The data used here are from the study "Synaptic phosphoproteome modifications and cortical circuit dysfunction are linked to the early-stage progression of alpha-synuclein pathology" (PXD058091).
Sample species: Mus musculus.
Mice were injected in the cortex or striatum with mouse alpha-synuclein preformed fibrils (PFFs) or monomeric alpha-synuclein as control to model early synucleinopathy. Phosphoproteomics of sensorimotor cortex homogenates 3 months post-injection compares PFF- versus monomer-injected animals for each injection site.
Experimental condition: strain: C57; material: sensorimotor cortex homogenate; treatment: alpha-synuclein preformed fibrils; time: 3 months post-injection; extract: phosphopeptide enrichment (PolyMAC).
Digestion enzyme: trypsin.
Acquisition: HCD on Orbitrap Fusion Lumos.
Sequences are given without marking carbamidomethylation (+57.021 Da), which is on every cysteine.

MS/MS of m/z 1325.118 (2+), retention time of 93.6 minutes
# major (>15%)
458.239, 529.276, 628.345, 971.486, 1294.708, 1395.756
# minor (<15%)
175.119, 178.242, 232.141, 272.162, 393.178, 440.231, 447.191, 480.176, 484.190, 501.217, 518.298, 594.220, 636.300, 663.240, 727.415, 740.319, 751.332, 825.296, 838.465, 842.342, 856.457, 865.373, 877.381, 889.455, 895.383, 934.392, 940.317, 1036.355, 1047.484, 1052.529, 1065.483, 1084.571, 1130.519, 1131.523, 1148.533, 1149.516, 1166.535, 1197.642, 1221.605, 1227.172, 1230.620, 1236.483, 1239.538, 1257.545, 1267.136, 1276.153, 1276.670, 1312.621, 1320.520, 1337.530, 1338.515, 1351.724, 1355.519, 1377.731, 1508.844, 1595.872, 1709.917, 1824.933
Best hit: TGLCS[Phospho]PEDNSLTPLLDEVVAPEGR (99%)
Monoisotopic mass: 2648.2041 Da
Share of listed intensity explained: 78%
Bonds covered: 16 of 23
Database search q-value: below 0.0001
Peak assignments:
175.119,y1
232.141,y2
272.162,b3
440.231,y4-H2O
458.239,y4
501.217,b5-H3PO4
529.276,y5
628.345,y6
727.415,y7
825.296,b7
842.342,b8-H3PO4
856.457,y8
940.317,b8
971.486,y9
1036.355,b9-H2O
1084.571,y10
1257.545,b12-H3PO4
1294.708,y12
1355.519,b12
1395.756,y13
1508.844,y14
1595.872,y15
1709.917,y16
1824.933,y17